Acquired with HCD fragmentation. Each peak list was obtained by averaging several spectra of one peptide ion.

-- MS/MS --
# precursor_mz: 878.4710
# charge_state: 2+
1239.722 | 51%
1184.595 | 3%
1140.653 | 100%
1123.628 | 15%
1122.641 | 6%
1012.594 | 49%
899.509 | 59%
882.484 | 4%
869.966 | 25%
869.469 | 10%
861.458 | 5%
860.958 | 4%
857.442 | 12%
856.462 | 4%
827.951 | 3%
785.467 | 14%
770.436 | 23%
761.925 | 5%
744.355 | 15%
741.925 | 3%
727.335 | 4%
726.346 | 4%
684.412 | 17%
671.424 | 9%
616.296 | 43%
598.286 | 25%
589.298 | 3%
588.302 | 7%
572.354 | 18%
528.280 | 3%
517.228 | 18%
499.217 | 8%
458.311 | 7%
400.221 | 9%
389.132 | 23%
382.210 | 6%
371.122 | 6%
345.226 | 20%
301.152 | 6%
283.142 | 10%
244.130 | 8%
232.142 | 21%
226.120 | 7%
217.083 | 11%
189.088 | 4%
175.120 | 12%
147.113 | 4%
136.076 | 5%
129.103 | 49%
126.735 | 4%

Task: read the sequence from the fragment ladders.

With a charge of 2+, the precursor at m/z 878.4710 amounts to 1754.927 Da as a neutral molecule.

Reading the y ions from the C-terminus, with water plus a proton (19.018) as the start:
y1 175.120: +156.102 = R
y2 232.142: +57.022 = G
y3 345.226: +113.084 = L/I
y4 458.311: +113.085 = L/I
y5 572.354: +114.043 = N
y6 671.424: +99.070 = V
y7 785.467: +114.043 = N
y8 899.509: +114.042 = N
y9 1012.594: +113.085 = L/I
y10 1140.653: +128.059 = Q
y11 1239.722: +99.069 = V
Last y ion to MH+: 516.21 = a gap that this step does not resolve

b fragments, read from the N-terminus, starting with one proton (1.007):
b2 217.083: +216.076 = perhaps C + L/I, or D + T, or E + S (order unknown)
b4 389.132: +172.049 = perhaps D + G (order unknown)
b5 517.228: +128.096 = K
b6 616.296: +99.068 = V
b7 744.355: +128.059 = Q
b8 857.442: +113.087 = L/I
b? 1184.595: +327.153 = a gap that this step does not resolve

What the steps support is [216.076 Da][172.049 Da]KVQLNNVNLLGR; they leave the rest open. L is written for L/I.

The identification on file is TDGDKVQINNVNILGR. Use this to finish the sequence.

- TD: calculated 216.075, observed 216.076
- GD: calculated 172.048, observed 172.049
Its calculated mass is 1754.928 Da, and the precursor gives 1754.927.

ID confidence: firm
Fragment annotation:
| m/z | ion |
|---|---|
| 1140.65 | y10 |
| 899.51 | y8 |
| 1239.72 | y11 |
| 1012.59 | y9 |
| 616.30 | b6 |
| 598.29 | b6-H2O |
| 869.97 | precursor-NH3(2+) |
| 770.44 | y14(2+) |
| 389.13 | b4 |
| 232.14 | y2 |
| 345.23 | y3 |
| 572.35 | y5 |
| 517.23 | b5 |
| 684.41 | y12(2+) |
| 1123.63 | y10-NH3 |
| 744.36 | b7 |
| 785.47 | y7 |
| 857.44 | b8 |
| 175.12 | y1 |
| 217.08 | b2 |
| 869.47 | precursor-H2O(2+) |
| 400.22 | GDKV internal |
| 671.42 | y6 |
| 499.22 | b5-H2O |
| 244.13 | DK internal |
| 588.30 | a6 |
| 458.31 | y4 |
| 301.15 | GDK internal |
| 371.12 | b4-H2O |
| 761.93 | y14-NH3(2+) |
| 726.35 | b7-H2O |
| 882.48 | y8-NH3 |
| 189.09 | a2 |
| 727.34 | b7-NH3 |
| 827.95 | y15(2+) |
| 589.30 | a6 13C |
| 1184.60 | b11 |
| 741.93 | y13(2+) |